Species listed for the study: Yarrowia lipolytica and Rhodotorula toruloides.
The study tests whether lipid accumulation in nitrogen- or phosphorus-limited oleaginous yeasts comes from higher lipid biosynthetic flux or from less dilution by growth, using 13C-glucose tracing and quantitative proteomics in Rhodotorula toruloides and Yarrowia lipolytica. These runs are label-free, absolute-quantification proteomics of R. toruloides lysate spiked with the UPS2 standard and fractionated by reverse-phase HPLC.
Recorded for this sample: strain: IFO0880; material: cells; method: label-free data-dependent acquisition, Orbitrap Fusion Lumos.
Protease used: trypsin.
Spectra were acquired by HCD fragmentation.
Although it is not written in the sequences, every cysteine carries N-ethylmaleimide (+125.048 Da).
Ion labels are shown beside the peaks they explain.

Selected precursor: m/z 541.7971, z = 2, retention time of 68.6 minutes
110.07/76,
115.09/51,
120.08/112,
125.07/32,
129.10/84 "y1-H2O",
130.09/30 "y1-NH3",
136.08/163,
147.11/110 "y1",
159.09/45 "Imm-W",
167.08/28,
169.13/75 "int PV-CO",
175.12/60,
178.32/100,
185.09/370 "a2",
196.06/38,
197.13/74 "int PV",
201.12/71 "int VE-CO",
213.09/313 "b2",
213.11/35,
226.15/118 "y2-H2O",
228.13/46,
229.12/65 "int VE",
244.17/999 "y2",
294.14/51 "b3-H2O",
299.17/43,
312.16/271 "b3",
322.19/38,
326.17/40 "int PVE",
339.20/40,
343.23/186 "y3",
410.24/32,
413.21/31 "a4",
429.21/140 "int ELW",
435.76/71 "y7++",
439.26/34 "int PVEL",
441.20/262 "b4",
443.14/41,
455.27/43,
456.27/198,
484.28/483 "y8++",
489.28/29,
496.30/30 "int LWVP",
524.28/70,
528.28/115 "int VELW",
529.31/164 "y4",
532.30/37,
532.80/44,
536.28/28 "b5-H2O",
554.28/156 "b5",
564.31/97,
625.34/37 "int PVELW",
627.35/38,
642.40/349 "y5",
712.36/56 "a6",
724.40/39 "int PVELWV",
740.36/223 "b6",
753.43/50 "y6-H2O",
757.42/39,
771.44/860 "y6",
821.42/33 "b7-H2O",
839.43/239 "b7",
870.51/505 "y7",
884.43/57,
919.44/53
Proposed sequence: DPVELWVPK, 99%
Intensity explained: 81%
Bond coverage: 8 of 8
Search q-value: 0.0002
Precursor neutral mass: 1081.580 Da
Residues the ladder does not order: none